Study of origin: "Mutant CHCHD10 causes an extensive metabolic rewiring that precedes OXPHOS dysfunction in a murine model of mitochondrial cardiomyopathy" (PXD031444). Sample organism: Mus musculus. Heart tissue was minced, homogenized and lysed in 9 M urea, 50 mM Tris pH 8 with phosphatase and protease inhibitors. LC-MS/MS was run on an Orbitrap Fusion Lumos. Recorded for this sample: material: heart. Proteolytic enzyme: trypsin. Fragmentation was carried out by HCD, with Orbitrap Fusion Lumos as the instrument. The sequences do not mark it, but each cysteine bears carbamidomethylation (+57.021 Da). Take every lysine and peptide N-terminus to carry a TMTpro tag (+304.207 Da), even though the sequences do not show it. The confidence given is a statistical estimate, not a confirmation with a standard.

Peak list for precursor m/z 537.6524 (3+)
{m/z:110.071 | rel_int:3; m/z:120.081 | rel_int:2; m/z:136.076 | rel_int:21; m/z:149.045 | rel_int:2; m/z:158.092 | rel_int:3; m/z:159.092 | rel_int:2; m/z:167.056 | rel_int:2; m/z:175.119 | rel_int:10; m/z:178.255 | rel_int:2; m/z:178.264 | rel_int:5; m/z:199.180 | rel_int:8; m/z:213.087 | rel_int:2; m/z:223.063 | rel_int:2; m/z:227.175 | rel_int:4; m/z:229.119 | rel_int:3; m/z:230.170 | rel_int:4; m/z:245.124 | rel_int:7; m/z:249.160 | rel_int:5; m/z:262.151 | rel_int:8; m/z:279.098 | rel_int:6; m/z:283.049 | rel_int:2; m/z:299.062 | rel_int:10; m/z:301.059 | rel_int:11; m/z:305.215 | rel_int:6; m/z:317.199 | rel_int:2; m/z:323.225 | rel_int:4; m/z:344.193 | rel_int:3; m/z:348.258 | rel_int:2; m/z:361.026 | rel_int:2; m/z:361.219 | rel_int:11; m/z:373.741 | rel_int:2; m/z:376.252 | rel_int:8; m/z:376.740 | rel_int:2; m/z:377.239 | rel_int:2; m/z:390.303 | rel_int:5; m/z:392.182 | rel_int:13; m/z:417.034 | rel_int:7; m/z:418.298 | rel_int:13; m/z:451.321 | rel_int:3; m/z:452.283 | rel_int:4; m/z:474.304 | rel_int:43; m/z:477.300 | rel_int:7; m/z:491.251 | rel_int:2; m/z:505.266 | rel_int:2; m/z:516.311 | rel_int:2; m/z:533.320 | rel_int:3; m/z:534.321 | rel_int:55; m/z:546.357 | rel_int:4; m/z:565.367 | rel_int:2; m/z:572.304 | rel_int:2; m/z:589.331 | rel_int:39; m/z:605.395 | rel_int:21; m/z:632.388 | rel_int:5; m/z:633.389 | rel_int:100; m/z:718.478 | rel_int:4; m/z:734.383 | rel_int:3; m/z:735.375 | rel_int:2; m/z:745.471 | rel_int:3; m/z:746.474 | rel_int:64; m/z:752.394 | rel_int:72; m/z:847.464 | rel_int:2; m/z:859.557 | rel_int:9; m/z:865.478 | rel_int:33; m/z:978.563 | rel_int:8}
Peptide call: ATGVLLYDLVSR (99%)
Elemental formula: C67[13C]7H124N16[15N]2O21; Precursor error: -0.6 ppm; Explained intensity: 83%; Bond coverage: 11 of 11; Protein match: Glutamine--tRNA ligase (Qars1, Q8BML9); Position in protein: 51-62; Taxon: Mus musculus; Neutral mass: 1609.935 Da; Order not fixed by the main ion series: none
Peak annotations: 136.076: Imm-Y, 158.092: y1-NH3+, 175.119: y1+, 199.180: int LL-CO, 227.175: int LL, 229.119: int DL, 245.124: y2-NH3+, 262.151: y2+, 279.098: int YD, 305.215: tag ion, 344.193: y3-NH3+, 348.258: a1+, 361.219: y3+, 376.252: b1+, 392.182: int LYD, 474.304: y4+, 477.300: b2+, 491.251: int YDLV, 505.266: int LLYD, 516.311: b3-H2O+, 534.321: b3+, 572.304: y5-NH3+, 589.331: y5+, 605.395: a4+, 633.389: b4+, 718.478: a5+, 734.383: y6-H2O+, 735.375: y6-NH3+, 746.474: b5+, 752.394: y6+, 847.464: y7-H2O+, 859.557: b6+, 865.478: y7+, 978.563: y8+